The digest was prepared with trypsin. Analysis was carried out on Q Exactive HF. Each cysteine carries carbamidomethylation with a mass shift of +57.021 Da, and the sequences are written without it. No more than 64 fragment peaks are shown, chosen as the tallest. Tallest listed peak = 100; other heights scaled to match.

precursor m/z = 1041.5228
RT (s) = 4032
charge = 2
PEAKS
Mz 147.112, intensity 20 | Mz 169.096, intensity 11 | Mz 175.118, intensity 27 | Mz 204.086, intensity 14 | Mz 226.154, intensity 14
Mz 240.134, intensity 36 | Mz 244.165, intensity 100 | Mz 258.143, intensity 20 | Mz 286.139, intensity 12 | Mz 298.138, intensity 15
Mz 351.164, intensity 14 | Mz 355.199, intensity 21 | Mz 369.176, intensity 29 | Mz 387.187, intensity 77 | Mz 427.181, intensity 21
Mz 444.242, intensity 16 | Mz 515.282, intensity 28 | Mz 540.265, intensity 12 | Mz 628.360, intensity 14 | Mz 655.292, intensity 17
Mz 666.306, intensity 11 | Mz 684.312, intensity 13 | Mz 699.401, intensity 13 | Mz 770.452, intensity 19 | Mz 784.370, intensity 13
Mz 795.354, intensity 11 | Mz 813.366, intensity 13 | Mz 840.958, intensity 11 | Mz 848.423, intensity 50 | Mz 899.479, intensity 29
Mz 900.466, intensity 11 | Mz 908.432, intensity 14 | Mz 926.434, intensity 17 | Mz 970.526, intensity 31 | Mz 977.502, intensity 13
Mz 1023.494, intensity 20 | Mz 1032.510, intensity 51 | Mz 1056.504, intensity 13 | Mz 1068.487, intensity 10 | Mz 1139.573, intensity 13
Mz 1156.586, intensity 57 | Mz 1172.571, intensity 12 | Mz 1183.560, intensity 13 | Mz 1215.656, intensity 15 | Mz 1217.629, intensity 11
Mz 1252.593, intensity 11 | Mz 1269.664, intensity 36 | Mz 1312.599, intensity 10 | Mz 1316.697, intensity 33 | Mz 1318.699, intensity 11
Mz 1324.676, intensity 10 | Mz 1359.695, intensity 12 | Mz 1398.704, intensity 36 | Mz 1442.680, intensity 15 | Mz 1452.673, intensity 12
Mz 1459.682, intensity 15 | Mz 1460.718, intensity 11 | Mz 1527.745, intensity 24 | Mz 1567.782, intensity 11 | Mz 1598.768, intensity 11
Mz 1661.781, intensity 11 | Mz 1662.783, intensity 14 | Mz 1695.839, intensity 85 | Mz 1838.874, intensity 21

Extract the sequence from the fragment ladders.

A precursor at m/z 1041.5228 with charge 2+ means a neutral mass of 2081.031 Da.

y series, C-terminal residue first, counted from water plus a proton (19.018):
y1 147.112: +128.094 = K
y2 244.165: +97.053 = P
y4 444.242: +200.077 = a mass that would fit A + E
y5 515.282: +71.040 = A
y6 628.360: +113.078 = L/I
y7 699.401: +71.041 = A
y8 770.452: +71.051 = A
y9 899.479: +129.027 = E
y10 970.526: +71.047 = A
y(n) 1156.586: +186.060 = a mass that would fit W, or A + D, or E + G
y(n) 1269.664: +113.078 = L/I
y(n) 1398.704: +129.040 = E
y(n) 1527.745: +129.041 = E
y(n) 1598.768: +71.023 = A
y(n) 1695.839: +97.071 = P
Going from the last y ion to the whole peptide (MH+): 386.20 = a stretch that the mass alone does not identify

Stepping through the b ions from the N-terminus, beginning from a proton (1.007):
b2 258.143: +257.136 = a mass that would fit A + W, or E + K, or R + T
b3 387.187: +129.044 = E
b(n) 684.312: +297.125 = a stretch that the mass alone does not identify
b(n) 813.366: +129.054 = E
b(n) 926.434: +113.068 = L/I

What the steps support is [gap 257.136]EPAEEL[gap 186.060]AEAALA[gap 200.077]PK; they leave the rest open. L = Leu or Ile.

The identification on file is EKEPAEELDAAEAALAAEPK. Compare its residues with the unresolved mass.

- EK: calculated 257.138, observed 257.136
- DA: calculated 186.064, observed 186.060
- AE: calculated 200.080, observed 200.077
Calculated mass 2081.016 Da; observed 2081.031 Da.

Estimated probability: 90%
Fragment ions: y1 = 147.112; y2 = 244.165; y4 = 444.242; y5 = 515.282; y6 = 628.360; y7 = 699.401; y8 = 770.452; y9 = 899.479; y10 = 970.526; y12 = 1156.586; y13 = 1269.664; y14 = 1398.704; y15 = 1527.745; y16 = 1598.768; y17 = 1695.839; y17 2+ = 848.423; b2 = 258.143; b3 = 387.187; b6 = 684.312; b7 = 813.366; b8 = 926.434; b11 = 1183.560; b12 = 1312.599; b15 2+ = 784.370; b18 = 1838.874; y2-H2O = 226.154; y3-H2O = 355.199; y12-NH3 = 1139.573; b2-H2O = 240.134; b3-H2O = 369.176; b6-H2O = 666.306; b7-H2O = 795.354; b8-H2O = 908.432; prec-H2O 2+ = 1032.510; internal-PA = 169.096; internal-EPA = 298.138; internal-EPAE = 427.181; internal-PAEEL = 540.265; internal-PAEELD = 655.292